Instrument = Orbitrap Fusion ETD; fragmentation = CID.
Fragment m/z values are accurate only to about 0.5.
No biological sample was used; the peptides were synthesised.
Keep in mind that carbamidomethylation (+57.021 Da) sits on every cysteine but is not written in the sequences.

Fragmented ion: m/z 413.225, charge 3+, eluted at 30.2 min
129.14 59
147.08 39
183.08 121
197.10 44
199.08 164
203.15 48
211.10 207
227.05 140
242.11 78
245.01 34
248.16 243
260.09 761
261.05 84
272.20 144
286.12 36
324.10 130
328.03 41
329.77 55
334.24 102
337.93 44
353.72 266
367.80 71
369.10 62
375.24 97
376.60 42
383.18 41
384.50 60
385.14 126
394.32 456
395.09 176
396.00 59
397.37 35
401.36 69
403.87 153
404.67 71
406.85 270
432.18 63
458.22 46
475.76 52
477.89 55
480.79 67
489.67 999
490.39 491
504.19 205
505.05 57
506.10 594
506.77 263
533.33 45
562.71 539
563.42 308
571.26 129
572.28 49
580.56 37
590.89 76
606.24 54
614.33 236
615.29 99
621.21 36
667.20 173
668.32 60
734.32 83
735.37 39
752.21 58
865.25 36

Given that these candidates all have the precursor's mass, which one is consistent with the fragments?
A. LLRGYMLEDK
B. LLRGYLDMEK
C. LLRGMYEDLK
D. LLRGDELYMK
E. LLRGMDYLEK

Which one? C, LLRGMYEDLK. Matched b and y ions by option: 8 for A, 6 for B, 16 for C, 6 for D and 9 for E.

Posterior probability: 99%
Assignments: 147.08 -> y1, 199.08 -> a2, 227.05 -> b2, 242.11 -> y2-H2O, 260.09 -> y2, 286.12 -> b5++, 334.24 -> y5++, 367.80 -> b6++, 375.24 -> y3, 383.18 -> b3, 432.18 -> b7++, 489.67 -> b8++, 504.19 -> y4, 505.05 -> y4 isotope, 506.10 -> y8++, 562.71 -> y9++, 571.26 -> b5, 572.28 -> b5 isotope, 667.20 -> y5, 668.32 -> y5 isotope, 734.32 -> b6, 735.37 -> b6 isotope